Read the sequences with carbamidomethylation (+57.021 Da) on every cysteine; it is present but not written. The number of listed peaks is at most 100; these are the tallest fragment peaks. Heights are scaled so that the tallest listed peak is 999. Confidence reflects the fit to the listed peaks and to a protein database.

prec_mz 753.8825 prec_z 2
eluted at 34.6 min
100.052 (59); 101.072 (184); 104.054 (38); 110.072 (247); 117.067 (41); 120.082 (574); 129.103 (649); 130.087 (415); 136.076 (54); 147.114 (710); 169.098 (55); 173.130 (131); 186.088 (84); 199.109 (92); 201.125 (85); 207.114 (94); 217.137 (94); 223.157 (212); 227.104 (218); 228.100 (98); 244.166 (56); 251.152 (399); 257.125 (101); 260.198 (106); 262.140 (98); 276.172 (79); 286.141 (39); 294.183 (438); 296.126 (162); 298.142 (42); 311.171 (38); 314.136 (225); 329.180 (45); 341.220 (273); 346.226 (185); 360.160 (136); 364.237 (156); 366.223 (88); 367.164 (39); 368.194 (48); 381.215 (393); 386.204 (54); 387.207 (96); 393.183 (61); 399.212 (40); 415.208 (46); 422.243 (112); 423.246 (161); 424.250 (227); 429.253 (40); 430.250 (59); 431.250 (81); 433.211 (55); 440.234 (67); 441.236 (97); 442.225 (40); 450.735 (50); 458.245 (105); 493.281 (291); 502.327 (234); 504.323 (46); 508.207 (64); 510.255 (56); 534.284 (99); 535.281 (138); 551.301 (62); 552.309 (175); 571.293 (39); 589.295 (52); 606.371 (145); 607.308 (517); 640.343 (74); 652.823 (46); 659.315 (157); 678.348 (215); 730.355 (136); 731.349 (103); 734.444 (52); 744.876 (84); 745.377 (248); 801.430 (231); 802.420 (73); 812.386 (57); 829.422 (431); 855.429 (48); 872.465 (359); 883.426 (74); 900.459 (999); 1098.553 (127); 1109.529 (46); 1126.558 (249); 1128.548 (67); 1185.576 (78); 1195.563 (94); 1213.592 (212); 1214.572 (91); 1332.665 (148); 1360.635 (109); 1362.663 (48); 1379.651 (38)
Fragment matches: y(1) = 147.114; y(2) = 294.183; y(3) = 381.215; y(4) = 510.255; y(5) = 607.308; y(6) = 678.348; b(6) = 659.315; b(7) = 730.355; b(8) = 829.422; b(8)^2 = 415.208; b(9) = 900.459; b(9)^2 = 450.735; b(11) = 1126.558; b(12) = 1213.592; y(1)-H2O = 129.103; y(1)-NH3 = 130.087; y(2)-H2O = 276.172; y(5)-H2O = 589.295; y(13)-H2O = 1332.665; b(8)-NH3 = 812.386; b(9)-NH3 = 883.426; b(9)-NH3^2 = 442.225; b(11)-NH3 = 1109.529; b(12)-H2O = 1195.563; a(8) = 801.430; a(9) = 872.465; precursor-H2O^2 = 744.876; precursor-NH3^2 = 745.377; internal-AP = 169.098; internal-GQ = 186.088; internal-PE-CO = 199.109; internal-PE = 227.104; internal-PES-H2O = 296.126; internal-APE = 298.142; internal-PES = 314.136; imm Q = 101.072; imm F = 120.082
Proposed sequence: RGQTSEAVAPESFK
Assignment confidence: near certain, 99%
Mods: none
Molecular formula: C64H103N19O23
Theoretical neutral mass: 1505.7474 Da
Mass error: +2.0 ppm
Intensity explained: 58%
Cleavages seen: 8 of 13
Order not shown by the fragments: R1-E6

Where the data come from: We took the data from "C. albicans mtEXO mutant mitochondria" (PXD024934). The biological source of the sample is Candida albicans. The enzyme used for digestion was trypsin. Measured on LTQ Orbitrap Elite (HCD).